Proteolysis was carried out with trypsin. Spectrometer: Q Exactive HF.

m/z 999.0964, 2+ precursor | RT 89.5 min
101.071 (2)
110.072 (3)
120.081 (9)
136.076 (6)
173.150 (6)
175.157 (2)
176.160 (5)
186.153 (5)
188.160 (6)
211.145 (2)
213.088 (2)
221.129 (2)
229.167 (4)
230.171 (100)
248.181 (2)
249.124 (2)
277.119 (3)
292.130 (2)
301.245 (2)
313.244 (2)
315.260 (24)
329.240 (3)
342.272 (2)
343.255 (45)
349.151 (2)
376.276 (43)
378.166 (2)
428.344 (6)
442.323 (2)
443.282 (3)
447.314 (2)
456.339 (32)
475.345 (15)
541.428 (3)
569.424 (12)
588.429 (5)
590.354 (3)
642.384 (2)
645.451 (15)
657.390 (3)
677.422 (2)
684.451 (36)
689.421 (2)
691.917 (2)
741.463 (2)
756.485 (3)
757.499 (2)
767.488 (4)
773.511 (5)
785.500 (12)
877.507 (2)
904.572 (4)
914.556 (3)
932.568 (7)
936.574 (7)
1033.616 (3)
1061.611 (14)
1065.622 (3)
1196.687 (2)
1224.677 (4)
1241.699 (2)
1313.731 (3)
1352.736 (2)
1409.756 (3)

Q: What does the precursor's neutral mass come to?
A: The expression (m/z − 1.00728) × 2 evaluates to 1996.178 Da.

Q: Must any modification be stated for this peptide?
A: Yes, list a TMT 6/10/11-plex tag on the N-terminus and a TMT 6/10/11-plex tag on K13.

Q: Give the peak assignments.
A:
mz,ion
376.276,y1 +K[TMT6plex]
475.345,y2 +V
588.429,y3 +L
645.451,y4 +G
773.511,y5 +Q
936.574,y6 +Y
1065.622,y7 +E
1313.731,y9 +TF
343.255,b1 +[TMT6plex]-L
456.339,b2 +L
569.424,b3 +L
684.451,b4 +D
785.500,b5 +T
932.568,b6 +F
1061.611,b7 +E
1224.677,b8 +Y
1352.736,b9 +Q
1409.756,b10 +G
756.485,y5-17
767.488,b5-18
914.556,b6-18
315.260,a1
428.344,a2
541.428,a3
757.499,a5
904.572,a6
1033.616,a7
1196.687,a8
221.129,internal TF-28
249.124,internal TF
277.119,internal FE
292.130,internal YQ
349.151,internal YQG
378.166,internal TFE
101.071,imm(Q)
120.081,imm(F)
136.076,imm(Y)
230.171,whole tag

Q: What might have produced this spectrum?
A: [TMT6plex]-LLLDTFEYQGLVK[TMT6plex], probability 0.99

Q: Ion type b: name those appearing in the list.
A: b1, b2, b3, b4, b5, b6, b7, b8, b9 and b10.

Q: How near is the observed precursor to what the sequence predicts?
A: Referenced to the computed m/z of 999.0898, the error is +6.6 ppm.

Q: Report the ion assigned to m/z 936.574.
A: Assignment for m/z 936.574: y6, i.e. the last 6 residues (YQGLVK), charge 1+.

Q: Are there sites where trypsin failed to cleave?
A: Missed cleavages: none.